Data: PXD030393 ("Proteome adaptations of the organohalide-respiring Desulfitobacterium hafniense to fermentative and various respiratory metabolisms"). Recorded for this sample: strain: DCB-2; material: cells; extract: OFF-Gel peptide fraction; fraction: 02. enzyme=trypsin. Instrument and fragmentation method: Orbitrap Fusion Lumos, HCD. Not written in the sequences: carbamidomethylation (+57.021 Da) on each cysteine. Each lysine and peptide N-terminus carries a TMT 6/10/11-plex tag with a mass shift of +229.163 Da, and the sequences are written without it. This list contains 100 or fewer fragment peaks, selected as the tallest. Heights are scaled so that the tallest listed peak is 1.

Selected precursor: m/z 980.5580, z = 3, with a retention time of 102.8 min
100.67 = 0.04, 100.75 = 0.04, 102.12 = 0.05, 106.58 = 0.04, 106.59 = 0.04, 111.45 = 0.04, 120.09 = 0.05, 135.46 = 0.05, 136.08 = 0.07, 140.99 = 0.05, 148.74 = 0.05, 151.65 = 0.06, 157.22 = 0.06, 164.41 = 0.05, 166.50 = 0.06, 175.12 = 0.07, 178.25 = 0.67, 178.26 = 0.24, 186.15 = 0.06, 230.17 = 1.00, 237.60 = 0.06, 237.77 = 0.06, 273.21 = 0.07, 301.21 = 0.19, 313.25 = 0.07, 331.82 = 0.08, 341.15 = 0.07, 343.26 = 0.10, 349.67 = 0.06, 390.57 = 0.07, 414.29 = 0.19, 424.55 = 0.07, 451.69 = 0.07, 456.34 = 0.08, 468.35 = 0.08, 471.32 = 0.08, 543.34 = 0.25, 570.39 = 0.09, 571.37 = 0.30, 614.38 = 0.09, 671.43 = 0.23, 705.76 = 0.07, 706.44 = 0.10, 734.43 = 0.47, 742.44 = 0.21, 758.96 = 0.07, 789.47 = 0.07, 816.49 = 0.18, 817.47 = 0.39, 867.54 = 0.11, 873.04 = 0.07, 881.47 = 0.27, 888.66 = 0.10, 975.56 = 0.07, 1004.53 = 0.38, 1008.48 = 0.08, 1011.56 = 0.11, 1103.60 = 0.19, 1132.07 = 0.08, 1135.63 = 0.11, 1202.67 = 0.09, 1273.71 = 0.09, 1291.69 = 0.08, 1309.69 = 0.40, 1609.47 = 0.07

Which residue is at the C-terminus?
Arginine, R.

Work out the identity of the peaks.
175.12 y1, 230.17 intact tag, 273.21 a1, 301.21 b1, 341.15 int(PGAD), 414.29 b2, 543.34 b3, 614.38 b4, 671.43 y6, 742.44 b6, 1004.53 b8, 1011.56 y10, 1103.60 b9, 1202.67 b10, 1273.71 b11, 1291.69 y14-H2O, 1309.69 y14

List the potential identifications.
  ALEAGAFDVVAKPSGGPGADIQALAR | very strong

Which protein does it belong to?
Protein-glutamate methylesterase/protein-glutamine glutaminase (cheB, Q24T61), residues 100 to 125.

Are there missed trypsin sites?
No.

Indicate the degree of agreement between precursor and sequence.
Theory gives m/z 980.5500; the error is then +8.1 ppm.

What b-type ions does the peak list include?
b1, b2, b3, b4, b6, b8, b9, b10 and b11.